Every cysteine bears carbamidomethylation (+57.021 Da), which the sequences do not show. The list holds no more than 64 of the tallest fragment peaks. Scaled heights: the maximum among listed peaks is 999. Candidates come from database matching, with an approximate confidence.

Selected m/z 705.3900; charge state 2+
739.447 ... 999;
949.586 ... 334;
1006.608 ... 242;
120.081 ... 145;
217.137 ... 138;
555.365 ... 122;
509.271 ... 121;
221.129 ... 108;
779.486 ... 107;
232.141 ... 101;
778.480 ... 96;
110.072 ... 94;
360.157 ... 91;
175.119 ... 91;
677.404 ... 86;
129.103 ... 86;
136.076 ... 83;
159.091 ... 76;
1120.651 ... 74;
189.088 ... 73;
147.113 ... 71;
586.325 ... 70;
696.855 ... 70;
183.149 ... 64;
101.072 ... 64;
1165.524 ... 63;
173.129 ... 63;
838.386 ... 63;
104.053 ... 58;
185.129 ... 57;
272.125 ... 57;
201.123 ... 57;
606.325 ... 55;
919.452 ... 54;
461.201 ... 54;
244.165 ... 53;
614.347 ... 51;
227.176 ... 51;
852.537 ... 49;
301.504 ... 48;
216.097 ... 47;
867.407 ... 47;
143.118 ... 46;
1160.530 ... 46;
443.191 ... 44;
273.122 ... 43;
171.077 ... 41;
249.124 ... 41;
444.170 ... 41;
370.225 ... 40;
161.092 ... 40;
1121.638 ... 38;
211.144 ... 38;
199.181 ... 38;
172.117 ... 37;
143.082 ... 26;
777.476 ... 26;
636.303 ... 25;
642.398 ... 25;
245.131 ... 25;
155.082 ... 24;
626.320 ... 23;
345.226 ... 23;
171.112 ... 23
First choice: TSTNGPLPSPLLGR (99%)
Modified residues: none | Chemical formula: C61H104N18O20 | Calculated mass: 1408.7674 Da | Explained intensity: 53% | Measured neutral mass: 1408.765 Da | Order not shown by the fragments: T1-S2, P10-L11
Assigned peaks: 143.118 is internal LG-CO; 155.082 is internal GP; 161.092 is a2; 171.077 is b2-H2O; 171.112 is internal LG; 175.119 is y1; 183.149 is internal PL-CO; 189.088 is b2; 199.181 is internal LL-CO; 211.144 is internal PL; 216.097 is internal TN; 227.176 is internal LL; 232.141 is y2; 272.125 is b3-H2O; 273.122 is internal TNG; 345.226 is y3; 370.225 is y7²⁺; 443.191 is b5-H2O; 444.170 is b5-NH3; 461.201 is b5; 555.365 is y5; 642.398 is y6; 739.447 is y7; 852.537 is y8; 949.586 is y9; 1006.608 is y10; 1120.651 is y11

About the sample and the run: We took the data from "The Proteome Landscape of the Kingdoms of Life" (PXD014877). Recorded for this sample: organism: Gallus gallus; fraction: high-pH fraction 7. The digest was prepared with trypsin. Mass spectrometer Q Exactive, fragmentation HCD.